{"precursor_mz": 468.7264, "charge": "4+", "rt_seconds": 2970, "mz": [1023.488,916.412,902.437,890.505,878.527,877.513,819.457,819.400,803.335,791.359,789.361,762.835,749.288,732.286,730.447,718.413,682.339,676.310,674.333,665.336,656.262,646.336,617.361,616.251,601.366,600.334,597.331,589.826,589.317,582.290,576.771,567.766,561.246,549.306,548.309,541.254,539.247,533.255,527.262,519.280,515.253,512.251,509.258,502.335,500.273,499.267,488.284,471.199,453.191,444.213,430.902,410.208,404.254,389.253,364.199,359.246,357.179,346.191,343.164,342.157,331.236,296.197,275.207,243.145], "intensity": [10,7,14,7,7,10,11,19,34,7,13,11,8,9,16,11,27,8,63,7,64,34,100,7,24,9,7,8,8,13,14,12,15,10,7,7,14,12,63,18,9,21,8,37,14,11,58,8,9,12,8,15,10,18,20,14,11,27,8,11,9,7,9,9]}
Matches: {"ISLQDYEGFHYDKEK": 0.90}
Modifications: none
Explained intensity: 14%
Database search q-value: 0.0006
Protein's organism: Homo sapiens
Neutral mass: 1870.876 Da
Interpreted peaks: y3 (404.254), y4 (519.280), y5 (682.339), y6 (819.400), y6^2+ (410.208), y8 (1023.488), y8^2+ (512.251), y9^2+ (576.771), y9-18^2+ (567.766), b3-18 (296.197)

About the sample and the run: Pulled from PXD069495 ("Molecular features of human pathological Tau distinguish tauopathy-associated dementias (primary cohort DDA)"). Taxon: Homo sapiens. Experimental condition: material: cerebral cortex; clinical group: chronic traumatic encephalopathy; extract: sarkosyl-insoluble fraction. The proteins had been digested by trypsin. Acquisition instrument: timsTOF Pro.